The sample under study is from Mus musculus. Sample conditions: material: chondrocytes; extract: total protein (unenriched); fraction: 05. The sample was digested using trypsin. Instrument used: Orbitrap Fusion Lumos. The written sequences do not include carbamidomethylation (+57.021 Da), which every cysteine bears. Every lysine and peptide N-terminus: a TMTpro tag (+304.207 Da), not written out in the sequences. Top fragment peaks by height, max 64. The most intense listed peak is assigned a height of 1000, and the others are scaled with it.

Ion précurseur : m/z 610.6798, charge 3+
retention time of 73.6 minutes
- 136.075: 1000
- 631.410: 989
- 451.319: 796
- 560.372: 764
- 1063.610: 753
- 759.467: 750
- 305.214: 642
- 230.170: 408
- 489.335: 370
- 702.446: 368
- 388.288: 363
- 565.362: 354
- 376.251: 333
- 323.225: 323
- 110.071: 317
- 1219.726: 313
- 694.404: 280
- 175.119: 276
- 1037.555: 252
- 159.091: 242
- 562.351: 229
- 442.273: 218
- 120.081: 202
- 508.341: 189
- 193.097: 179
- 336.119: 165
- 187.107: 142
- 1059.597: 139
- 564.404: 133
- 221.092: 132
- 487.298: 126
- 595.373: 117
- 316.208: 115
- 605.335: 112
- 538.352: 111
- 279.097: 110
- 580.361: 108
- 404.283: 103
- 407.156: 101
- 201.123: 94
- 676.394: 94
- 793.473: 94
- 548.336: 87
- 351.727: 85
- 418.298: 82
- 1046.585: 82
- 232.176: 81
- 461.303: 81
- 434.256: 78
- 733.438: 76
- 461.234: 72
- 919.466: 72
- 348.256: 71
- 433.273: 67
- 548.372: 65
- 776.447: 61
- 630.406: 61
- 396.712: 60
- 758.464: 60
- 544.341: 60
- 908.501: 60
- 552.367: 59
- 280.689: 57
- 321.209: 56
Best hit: ALAAAGYDVEKN
Probability: 0.99
Close rivals: none in contention
Calculated monoisotopic mass: 1829.0180 Da
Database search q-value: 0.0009
Observed mass: 1829.018 Da
Cleavage: one end was not made by the enzyme
What each peak is: imm. Y 136.075 | internal GY-CO 193.097 | internal GY 221.092 | internal YD 279.097 | cleaved tag 305.214 | internal GYD 336.119 | a1 348.256 | b1 376.251 | internal AGYD 407.156 | b2 489.335 | internal EK-H2O 544.341 | y2-NH3 548.336 | b3 560.372 | internal EK 562.351 | y2 565.362 | b4 631.410 | y3-H2O 676.394 | y3 694.404 | b5 702.446 | b6 759.467 | y4-NH3 776.447 | y4 793.473 | y5 908.501 | b8 1037.555